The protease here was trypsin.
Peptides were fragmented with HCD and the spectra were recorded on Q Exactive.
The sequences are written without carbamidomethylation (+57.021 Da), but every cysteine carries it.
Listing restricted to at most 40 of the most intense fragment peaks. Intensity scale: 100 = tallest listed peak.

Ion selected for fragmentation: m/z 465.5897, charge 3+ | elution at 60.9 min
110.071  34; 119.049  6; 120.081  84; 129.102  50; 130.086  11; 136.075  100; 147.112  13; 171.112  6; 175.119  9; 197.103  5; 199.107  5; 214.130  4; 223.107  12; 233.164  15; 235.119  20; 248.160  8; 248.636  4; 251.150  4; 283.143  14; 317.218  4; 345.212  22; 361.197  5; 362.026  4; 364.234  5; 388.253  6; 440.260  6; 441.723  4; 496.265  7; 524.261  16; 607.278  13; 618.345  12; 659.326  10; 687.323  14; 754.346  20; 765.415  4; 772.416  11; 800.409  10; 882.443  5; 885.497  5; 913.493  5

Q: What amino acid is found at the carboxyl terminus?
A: Lysine, K.

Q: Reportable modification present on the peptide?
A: No, none to report.

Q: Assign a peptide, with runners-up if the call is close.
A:
  GRFYYLIHPTK (99%)

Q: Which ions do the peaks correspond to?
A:
  147.112 y1
  248.160 y2
  345.212 y3
  214.130 b2
  361.197 b3
  524.261 b4
  687.323 b5
  800.409 b6
  913.493 b7
  129.102 y1-H2O
  130.086 y1-NH3
  197.103 b2-NH3
  496.265 a4
  659.326 a5
  772.416 a6
  885.497 a7
  171.112 int(PT-CO)
  199.107 int(PT)
  235.119 int(HP)
  251.150 int(IH)
  364.234 int(LIH)
  110.071 Imm-H
  120.081 Imm-F
  136.075 Imm-Y

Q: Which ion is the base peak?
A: At m/z 136.075 the ion is Imm-Y, which denotes the immonium ion of tyrosine.